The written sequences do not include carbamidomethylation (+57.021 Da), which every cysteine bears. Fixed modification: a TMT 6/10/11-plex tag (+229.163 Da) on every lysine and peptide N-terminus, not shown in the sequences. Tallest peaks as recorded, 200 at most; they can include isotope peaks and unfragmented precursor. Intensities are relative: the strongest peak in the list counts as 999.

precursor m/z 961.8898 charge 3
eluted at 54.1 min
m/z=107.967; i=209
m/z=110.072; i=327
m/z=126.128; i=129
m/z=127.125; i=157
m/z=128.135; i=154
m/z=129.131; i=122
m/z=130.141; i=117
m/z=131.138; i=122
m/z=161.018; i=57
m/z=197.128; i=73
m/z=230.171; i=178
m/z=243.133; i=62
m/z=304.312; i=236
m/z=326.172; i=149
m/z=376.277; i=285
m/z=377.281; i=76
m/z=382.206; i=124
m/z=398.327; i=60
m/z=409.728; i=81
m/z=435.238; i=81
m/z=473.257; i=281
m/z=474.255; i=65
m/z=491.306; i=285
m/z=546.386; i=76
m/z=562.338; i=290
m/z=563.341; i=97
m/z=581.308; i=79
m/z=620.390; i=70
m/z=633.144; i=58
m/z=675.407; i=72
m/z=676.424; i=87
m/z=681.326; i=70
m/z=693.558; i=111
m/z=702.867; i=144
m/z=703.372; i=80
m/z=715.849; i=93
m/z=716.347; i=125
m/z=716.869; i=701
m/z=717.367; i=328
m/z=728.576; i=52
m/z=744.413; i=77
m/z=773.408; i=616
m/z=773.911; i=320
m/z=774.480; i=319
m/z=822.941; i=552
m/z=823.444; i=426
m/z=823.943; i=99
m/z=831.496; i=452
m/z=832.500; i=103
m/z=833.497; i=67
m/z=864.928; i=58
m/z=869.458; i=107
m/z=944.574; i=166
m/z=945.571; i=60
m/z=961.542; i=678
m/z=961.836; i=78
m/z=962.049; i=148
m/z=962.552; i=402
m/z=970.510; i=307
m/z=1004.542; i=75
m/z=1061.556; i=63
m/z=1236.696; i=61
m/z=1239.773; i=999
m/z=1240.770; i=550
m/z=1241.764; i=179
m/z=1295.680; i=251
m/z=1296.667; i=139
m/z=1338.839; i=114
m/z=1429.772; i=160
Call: QDPEAVTPLDHLVPVVLGPMGLK (99%)
Mods: only the fixed ones | Chemical formula: C126[13C]8H221N29[15N]2O36S | Theoretical neutral mass: 2882.6345 Da | Precursor mass error: +4.5 ppm | Intensity explained: 66% | Bonds covered: 12 of 22 | Precursor neutral mass: 2882.648 Da
Fragment annotation: 1239.77: y10, 716.87: b11(2+), 773.41: b12(2+), 822.94: b13(2+), 1240.77: y10 13C, 831.50: y6, 823.44: b13(2+) 13C, 717.37: b11(2+) 13C, 110.07: imm. H, 773.91: b12(2+) 13C, 774.48: y5, 970.51: b7, 376.28: y1, 473.26: b2, 1295.68: b10, 1241.76: y10 13C2, 230.17: cleaved tag, 944.57: y7, 127.13: reporter ion, 128.14: reporter ion, 326.17: internal-PLD, 126.13: reporter ion, 129.13: reporter ion, 131.14: reporter ion, 130.14: reporter ion, 1338.84: y11, 869.46: b6, 832.50: y6 13C, 823.94: b13(2+) 13C2, 377.28: y1 13C, 546.39: y3, 197.13: internal-VP, 620.39: y10(2+), 833.50: y6 13C2, 945.57: y7 13C

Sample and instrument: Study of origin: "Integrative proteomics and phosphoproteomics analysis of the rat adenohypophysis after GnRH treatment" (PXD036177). Sample species: Rattus norvegicus. Conditions of this sample: material: adenohypophysis; multiplexed conditions: negative control and GnRH (gonadorelin) treated. Proteolytic enzyme: trypsin. Spectra from Q Exactive HF, fragmentation method HCD.